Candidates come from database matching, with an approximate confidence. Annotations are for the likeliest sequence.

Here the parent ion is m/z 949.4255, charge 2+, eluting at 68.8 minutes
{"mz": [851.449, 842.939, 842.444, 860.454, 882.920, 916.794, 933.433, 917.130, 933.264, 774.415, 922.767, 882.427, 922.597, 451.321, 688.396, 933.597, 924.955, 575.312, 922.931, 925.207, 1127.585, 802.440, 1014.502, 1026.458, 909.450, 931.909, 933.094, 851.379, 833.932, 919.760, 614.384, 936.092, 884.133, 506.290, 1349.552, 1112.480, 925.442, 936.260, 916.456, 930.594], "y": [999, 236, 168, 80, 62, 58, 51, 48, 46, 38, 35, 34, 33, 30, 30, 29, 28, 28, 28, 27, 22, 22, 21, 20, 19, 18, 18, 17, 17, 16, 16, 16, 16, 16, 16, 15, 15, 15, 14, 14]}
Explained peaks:
451.321: y1
614.384: y2
774.415: y3
1112.480: y6
506.290: b2
1014.502: y6-H3PO4
1127.585: y7-H3PO4
575.312: b3-H3PO4
688.396: b4-H3PO4
802.440: b5-H3PO4
1026.458: b7-H3PO4
1349.552: b9-H3PO4
Candidate: (tmtpro)-SNS(ph)LNGS(ph)C(cam)YK(tmtpro), probability 0.85; or (tmtpro)-S(ph)NSLNGS(ph)C(cam)YK(tmtpro), probability 0.05
The site of the modification is ambiguous.
PTMs: a TMTpro tag on the N-terminus, phosphorylation on S3, phosphorylation on S7, carbamidomethylation on C8 and a TMTpro tag on K10
Elemental formula: C61[13C]14H124N16[15N]4O30P2S
Calculated monoisotopic mass: 1896.8339 Da
Matched intensity: 11%
Backbone bonds with an ion: 5 of 9
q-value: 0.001
Source protein: Inner membrane complex protein (PF3D7_1345600, A0A5K1K8Y1)
Protein positions: 96-105
Precursor neutral mass: 1896.836 Da

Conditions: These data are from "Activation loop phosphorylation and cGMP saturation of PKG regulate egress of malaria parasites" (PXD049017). Sample from Plasmodium falciparum 3D7. Sample details: strain: 3D7; material: schizonts; treatment: compound 2 for 2 h then washout for 15 min; extract: phosphopeptides (SMOAC TiO2 and Fe-NTA), high pH reversed-phase fraction; tmt mix: PKG-GFP control, pkg T695A and pkg T695E lines (rapamycin treated), 3 biological x 2 technical replicates; fraction: 4. The enzyme used for digestion was trypsin. Data were collected with CID fragmentation on Orbitrap Eclipse.